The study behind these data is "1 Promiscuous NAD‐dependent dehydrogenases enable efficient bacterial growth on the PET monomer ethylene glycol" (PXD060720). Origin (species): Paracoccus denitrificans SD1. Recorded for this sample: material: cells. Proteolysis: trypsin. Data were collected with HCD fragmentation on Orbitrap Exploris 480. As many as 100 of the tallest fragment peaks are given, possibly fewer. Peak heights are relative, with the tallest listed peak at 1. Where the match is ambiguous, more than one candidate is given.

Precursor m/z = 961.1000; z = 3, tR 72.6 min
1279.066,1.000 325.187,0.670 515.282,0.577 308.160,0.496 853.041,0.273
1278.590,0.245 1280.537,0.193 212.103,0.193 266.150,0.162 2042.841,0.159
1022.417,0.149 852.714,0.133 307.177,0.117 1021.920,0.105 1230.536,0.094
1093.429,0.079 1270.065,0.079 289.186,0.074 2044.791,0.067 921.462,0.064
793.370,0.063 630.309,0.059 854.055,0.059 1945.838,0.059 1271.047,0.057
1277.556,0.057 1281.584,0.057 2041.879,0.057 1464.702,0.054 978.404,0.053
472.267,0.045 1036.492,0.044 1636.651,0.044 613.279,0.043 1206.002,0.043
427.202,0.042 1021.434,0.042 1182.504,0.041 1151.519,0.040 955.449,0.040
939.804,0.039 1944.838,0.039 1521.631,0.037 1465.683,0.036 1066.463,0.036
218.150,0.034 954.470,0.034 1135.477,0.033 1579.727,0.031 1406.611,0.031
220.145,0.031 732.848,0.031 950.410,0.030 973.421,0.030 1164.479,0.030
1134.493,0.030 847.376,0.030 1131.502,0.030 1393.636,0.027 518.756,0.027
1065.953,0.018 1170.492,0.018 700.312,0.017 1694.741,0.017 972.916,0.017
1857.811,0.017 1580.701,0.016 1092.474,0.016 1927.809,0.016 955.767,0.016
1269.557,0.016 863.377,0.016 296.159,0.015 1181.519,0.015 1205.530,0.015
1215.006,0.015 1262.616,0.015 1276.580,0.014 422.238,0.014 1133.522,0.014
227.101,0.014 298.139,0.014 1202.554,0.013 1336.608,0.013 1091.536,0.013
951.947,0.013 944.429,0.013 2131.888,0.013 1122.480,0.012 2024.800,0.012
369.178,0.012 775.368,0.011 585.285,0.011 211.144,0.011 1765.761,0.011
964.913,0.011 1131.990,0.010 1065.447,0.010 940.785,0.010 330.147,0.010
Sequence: NPIPPTMWSYN[+0.9840]DAIEDDKYDPEAAK, probability 0.90
Mods: deamidation on N11
Molecular formula: C128H185N29O45S
Mass error: -0.6 ppm
Cleavages seen: 19 of 24
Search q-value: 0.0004
Protein: Extracellular solute-binding protein, family 5 (Pden_1671, A1B2M4)
Precursor neutral mass: 2880.278 Da
Fragment assignments: 1279.066 (y22^2); 325.187 (b3); 515.282 (y5); 308.160 (b3-NH3); 853.041 (y22^3); 212.103 (b2); 307.177 (b3-H2O); 1230.536 (y21^2); 1270.065 (y22-H2O^2); 289.186 (y3); 921.462 (y8); 793.370 (y7); 630.309 (y6); 1945.838 (y17 isotope); 1464.702 (y13); 1036.492 (y9); 613.279 (y6-NH3); 427.202 (internal-PPTM); 1151.519 (y10); 1944.838 (y17); 1066.463 (y18^2 isotope); 218.150 (y2); 1579.727 (y14); 732.848 (y13^2); 973.421 (y17^2 isotope); 1134.493 (y10-NH3); 1131.502 (y19^2); 1393.636 (y12); 518.756 (y9^2); 1065.953 (y18^2); 700.312 (internal-PPTMWS); 1694.741 (y15); 972.916 (y17^2); 1857.811 (y16); 1927.809 (y17-NH3); 296.159 (internal-PPT); 422.238 (b4); 1133.522 (y10-H2O); 227.101 (internal-PE); 298.139 (internal-PEA); 1122.480 (y19-H2O^2); 369.178 (internal-PEAA); 775.368 (y7-H2O); 211.144 (internal-PI); 330.147 (internal-PTM)